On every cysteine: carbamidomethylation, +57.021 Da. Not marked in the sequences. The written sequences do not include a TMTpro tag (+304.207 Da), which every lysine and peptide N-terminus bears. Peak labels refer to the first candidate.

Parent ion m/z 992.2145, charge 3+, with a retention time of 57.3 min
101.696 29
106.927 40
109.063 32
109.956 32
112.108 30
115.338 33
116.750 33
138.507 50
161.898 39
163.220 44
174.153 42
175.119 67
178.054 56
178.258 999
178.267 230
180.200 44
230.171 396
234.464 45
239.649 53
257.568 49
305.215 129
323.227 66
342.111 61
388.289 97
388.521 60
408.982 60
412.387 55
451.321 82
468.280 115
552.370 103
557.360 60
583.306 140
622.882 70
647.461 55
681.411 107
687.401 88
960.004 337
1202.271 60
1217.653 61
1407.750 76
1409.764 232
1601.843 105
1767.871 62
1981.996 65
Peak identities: 451.32 y1 +K, 552.37 y2 +T, 681.41 y3 +E, 557.36 y4^2 +K, 622.88 y5^2 +M, 687.40 y6^2 +E, 468.28 b1 +Y, 583.31 b2 +D, 1601.84 b8, 305.22 cleaved tag
Sequence: YDGKWEVDEMKETK (very high)
Formula: C109[13C]28H216N22[15N]8O39S | Intensity explained: 21% | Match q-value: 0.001 | Observed mass: 2973.622 Da

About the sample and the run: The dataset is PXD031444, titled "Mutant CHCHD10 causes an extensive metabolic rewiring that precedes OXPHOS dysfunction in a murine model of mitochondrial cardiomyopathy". Species: Mus musculus. Sample details: material: heart. The sample was digested using trypsin. The mass spectrometer used was Orbitrap Fusion Lumos, with HCD as the fragmentation method.